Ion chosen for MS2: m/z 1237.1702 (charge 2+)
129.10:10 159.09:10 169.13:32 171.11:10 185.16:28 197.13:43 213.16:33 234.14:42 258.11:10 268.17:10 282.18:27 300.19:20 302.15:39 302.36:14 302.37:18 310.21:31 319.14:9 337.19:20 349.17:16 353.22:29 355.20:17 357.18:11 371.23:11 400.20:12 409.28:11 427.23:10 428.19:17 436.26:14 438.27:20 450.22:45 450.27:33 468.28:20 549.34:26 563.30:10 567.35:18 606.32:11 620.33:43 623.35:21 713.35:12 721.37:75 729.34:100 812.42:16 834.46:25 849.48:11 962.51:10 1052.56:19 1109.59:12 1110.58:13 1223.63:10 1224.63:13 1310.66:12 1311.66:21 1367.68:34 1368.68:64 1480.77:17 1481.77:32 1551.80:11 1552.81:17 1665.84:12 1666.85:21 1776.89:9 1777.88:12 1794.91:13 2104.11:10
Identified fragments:
  129.10 y1-H2O
  169.13 int(PV-CO)
  171.11 int(LG)
  185.16 a2
  197.13 int(PV)
  213.16 b2
  234.14 y2
  268.17 int(APV)
  282.18 b3-H2O
  300.19 b3
  310.21 int(PVI)
  349.17 y3
  353.22 b4-H2O
  355.20 int(SAPV)
  371.23 b4
  427.23 int(IQNA)
  438.27 int(PVIQ)
  450.22 y4
  450.27 b5-H2O
  468.28 b5
  549.34 b6-H2O
  563.30 y5
  567.35 b6
  620.33 y6
  623.35 int(PVIQNA)
  721.37 y7
  834.46 y8
  962.51 y9
  1109.59 y10
  1110.58 y10+i
  1223.63 y11
  1224.63 y11+i
  1310.66 y12
  1367.68 y13
  1480.77 y14
  1551.80 y15
  1552.81 y15+i
  1665.84 y16
  1666.85 y16+i
  1776.89 y17-NH3
  1777.88 y17-NH3+i
Ranked matches:
* VISAPVIQNALGSNFQITGLTDSK, 0.99
Chemical formula: C109H181N29O36; Calculated monoisotopic mass: 2472.3224 Da; Explained intensity: 65%; Bonds covered: 20 of 23; Protein: Protein translocase subunit SecD (secD, A0A128WSD9); Protein positions: 394-417; Species: Legionella pneumophila; Order taken from the database: V1-I2, I7-Q8, S23-K24

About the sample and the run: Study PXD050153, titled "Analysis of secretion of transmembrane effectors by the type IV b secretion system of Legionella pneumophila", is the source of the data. The sample under study is from Legionella pneumophila. Proteolysis: trypsin. Data were collected with HCD fragmentation on Q Exactive.